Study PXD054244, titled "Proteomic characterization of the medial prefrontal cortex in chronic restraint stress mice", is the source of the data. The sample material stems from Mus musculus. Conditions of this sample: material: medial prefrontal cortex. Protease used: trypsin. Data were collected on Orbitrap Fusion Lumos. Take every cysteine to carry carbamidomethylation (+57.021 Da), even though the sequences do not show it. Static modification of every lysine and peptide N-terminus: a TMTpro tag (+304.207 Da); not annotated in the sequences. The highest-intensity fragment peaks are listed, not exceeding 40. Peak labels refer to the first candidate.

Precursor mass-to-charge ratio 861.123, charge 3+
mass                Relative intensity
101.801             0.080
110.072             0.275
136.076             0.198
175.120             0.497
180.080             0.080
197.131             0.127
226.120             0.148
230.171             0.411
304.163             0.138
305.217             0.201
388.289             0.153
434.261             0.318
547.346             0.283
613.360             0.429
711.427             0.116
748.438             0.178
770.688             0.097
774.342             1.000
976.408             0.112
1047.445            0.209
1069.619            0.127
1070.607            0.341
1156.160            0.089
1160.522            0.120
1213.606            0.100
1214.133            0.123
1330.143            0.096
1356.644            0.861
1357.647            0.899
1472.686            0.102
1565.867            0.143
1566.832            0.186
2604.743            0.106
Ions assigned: {"imm Y": 136.076, "y1": 175.120, "internal-PV": 197.131, "y2": 304.163, "tag ion": 305.217, "b1": 434.261, "b2": 547.346, "b5++": 613.360, "b7++": 711.427, "y6": 774.342, "y8": 976.408, "y9": 1047.445, "y10": 1160.522, "y12": 1356.644, "y12 iso1": 1357.647}
Sequences that fit:
#1 ELMKDPVIASDGYSYER (firm)
Molecular formula: C102[13C]14H183N23[15N]4O36S
Calculated monoisotopic mass: 2580.3391 Da
Explained intensity: 66%
Cleavages seen: 9 of 16
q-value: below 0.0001
Source protein: WD repeat, SAM and U-box domain-containing protein 1 (Wdsub1, Q9D0I6)
Location: 413-429
Organism: Mus musculus
Order not fixed by the main ion series: M3-D5, P6-V7, S10-D11, G12-Y15